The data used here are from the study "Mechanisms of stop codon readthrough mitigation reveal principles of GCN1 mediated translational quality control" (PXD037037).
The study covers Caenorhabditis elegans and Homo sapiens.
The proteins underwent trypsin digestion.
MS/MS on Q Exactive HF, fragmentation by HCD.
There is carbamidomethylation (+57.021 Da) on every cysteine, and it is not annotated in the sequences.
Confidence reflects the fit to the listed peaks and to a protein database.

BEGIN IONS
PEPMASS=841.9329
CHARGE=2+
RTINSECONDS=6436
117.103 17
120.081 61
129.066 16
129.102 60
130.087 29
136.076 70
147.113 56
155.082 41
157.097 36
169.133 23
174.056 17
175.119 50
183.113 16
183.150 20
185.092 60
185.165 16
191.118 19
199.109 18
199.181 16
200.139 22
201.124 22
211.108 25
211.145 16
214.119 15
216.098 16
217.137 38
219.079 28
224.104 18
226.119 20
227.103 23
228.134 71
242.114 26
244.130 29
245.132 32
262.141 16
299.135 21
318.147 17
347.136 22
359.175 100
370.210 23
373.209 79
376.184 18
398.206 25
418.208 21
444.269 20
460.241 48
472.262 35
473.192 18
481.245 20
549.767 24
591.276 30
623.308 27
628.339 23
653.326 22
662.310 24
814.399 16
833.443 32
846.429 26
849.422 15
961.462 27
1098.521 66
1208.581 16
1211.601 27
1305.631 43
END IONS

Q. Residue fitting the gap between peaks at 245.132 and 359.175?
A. For a gap of 114.043, the match is asparagine (N), with residue mass 114.043.

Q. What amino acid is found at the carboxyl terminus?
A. Residue: lysine (K).

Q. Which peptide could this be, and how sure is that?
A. {"IMNLIHDALASQNDK": 0.99}

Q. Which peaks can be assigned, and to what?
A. [(129.102, "y1-H2O"), (130.087, "y1-NH3"), (147.113, "y1"), (217.137, "a2"), (244.130, "y2-H2O"), (245.132, "b2"), (262.141, "y2"), (359.175, "b3"), (376.184, "y3"), (444.269, "a4"), (472.262, "b4"), (549.767, "y10^2"), (591.276, "y5"), (662.310, "y6"), (846.429, "y8"), (961.462, "y9"), (1098.521, "y10"), (1211.601, "y11")]

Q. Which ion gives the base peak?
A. Peak at m/z 359.175, assigned b3: the first 3 residues (IMN), charge 1+.